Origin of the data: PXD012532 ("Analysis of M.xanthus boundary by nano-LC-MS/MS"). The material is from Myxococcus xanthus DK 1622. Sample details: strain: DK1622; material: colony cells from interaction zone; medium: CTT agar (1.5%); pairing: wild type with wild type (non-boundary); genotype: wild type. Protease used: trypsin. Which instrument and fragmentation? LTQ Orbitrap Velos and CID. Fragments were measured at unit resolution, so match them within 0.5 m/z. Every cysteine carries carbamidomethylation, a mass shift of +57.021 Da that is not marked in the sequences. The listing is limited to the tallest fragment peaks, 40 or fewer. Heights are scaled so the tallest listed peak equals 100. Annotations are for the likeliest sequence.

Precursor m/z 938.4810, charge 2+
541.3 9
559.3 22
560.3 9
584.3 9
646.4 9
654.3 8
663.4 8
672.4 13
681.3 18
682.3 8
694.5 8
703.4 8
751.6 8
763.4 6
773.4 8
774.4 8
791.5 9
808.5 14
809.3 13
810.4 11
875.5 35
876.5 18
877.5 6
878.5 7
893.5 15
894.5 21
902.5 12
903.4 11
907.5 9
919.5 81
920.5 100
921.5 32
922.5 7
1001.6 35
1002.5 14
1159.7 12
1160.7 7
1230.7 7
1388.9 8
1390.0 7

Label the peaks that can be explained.
584.3  y6
681.3  y7
875.5  y9
1159.7  y12
1230.7  y13
1388.9  y15
751.6  y16²⁺
808.5  y17²⁺
646.4  b6
774.4  b8
1001.6  b10
663.4  y7-H2O
682.3  y7 iso1
876.5  y9 iso1
1002.5  b10 iso1
1160.7  y12 iso1
1390.0  y15 iso1

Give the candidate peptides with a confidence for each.
#1 MENLGTAGARPPPPPGGEK	good, 90%

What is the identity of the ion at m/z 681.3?
m/z 681.3, ion y7, the last 7 residues (PPPGGEK), charge 1+.

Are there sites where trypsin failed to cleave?
It has none.